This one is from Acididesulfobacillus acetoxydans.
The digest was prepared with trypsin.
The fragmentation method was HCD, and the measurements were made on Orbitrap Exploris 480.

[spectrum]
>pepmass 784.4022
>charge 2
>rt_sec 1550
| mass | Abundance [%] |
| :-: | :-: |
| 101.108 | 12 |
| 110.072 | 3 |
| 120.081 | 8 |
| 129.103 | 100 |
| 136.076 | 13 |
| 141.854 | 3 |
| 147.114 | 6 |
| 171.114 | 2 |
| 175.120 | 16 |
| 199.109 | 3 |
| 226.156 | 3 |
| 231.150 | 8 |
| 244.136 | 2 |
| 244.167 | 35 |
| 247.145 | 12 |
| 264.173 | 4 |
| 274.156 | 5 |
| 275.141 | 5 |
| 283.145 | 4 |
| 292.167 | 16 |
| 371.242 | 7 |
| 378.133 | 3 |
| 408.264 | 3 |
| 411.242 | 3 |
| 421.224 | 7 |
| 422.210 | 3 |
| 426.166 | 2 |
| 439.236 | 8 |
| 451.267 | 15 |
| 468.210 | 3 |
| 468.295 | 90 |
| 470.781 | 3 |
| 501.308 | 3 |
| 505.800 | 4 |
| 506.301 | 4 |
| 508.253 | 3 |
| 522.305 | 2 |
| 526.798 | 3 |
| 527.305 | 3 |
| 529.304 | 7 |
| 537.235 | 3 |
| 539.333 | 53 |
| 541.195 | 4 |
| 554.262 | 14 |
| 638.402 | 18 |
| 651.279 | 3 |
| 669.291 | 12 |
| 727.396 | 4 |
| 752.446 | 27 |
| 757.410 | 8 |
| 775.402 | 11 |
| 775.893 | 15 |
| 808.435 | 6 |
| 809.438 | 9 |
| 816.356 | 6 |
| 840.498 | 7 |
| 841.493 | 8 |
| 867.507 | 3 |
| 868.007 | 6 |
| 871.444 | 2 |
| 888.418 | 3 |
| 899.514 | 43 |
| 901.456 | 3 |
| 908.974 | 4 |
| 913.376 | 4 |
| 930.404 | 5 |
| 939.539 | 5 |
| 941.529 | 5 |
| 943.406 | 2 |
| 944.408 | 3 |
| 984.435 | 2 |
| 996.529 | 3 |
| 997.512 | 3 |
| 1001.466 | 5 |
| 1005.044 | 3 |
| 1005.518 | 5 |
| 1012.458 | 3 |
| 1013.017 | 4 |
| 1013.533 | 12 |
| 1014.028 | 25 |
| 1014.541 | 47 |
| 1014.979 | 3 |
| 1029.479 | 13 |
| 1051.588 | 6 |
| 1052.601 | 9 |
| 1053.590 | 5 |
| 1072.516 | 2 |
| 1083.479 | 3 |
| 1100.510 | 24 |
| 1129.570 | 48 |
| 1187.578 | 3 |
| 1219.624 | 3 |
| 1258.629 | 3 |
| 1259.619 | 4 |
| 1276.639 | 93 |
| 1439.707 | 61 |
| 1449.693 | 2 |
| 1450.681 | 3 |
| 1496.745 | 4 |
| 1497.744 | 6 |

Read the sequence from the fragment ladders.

The 2+ precursor ion, m/z 784.4022, has neutral mass 1566.790 Da.

From the C-terminus, the y series, with water plus one proton (19.018) as its origin:
y1 175.120: +156.102 = R
y3 371.242: +196.122 = a gap consistent with P + V
y4 468.295: +97.053 = P
y5 539.333: +71.038 = A
y6 638.402: +99.069 = V
y7 752.446: +114.044 = N
y8 899.514: +147.068 = F
y9 1014.541: +115.027 = D
y10 1129.570: +115.029 = D
y11 1276.639: +147.069 = F
y12 1439.707: +163.068 = Y
Remaining mass between the last y ion and MH+: 128.09 = K

With a proton (1.007) as the starting point, the b ladder from the N-terminus reads:
b2 292.167: +291.160 = a gap consistent with K + Y
b3 439.236: +147.069 = F
b4 554.262: +115.026 = D
b5 669.291: +115.029 = D
b6 816.356: +147.065 = F
b7 930.404: +114.048 = N
b8 1029.479: +99.075 = V
b9 1100.510: +71.031 = A

Combined: KYFDDFNVAP[196.122]R. These steps give only the mass of each gap.

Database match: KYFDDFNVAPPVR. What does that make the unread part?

Gap 196.122 -> PV (196.121)
Its calculated mass is 1566.783 Da, and the precursor gives 1566.790.

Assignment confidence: high, 99%
What each peak is:
101.108	a(1)+
120.081	immonium F
136.076	immonium Y
171.114	int VA
175.120	y(1)+
264.173	a(2)+
274.156	b(2)-H2O+
275.141	b(2)-NH3+
292.167	b(2)+
371.242	y(3)+
378.133	int FDD
411.242	a(3)+
421.224	b(3)-H2O+
422.210	b(3)-NH3+
426.166	int YFD
439.236	b(3)+
451.267	y(4)-NH3+
468.295	y(4)+
522.305	y(5)-NH3+
537.235	b(4)-NH3+
539.333	y(5)+
541.195	int YFDD
554.262	b(4)+
638.402	y(6)+
651.279	b(5)-H2O+
669.291	b(5)+
752.446	y(7)+
775.402	prec-H2O++
775.893	prec-NH3++
816.356	b(6)+
899.514	y(8)+
913.376	b(7)-NH3+
930.404	b(7)+
996.529	y(9)-H2O+
997.512	y(9)-NH3+
1014.541	y(9)+
1029.479	b(8)+
1072.516	a(9)+
1083.479	b(9)-NH3+
1100.510	b(9)+
1129.570	y(10)+
1258.629	y(11)-H2O+
1259.619	y(11)-NH3+
1276.639	y(11)+
1439.707	y(12)+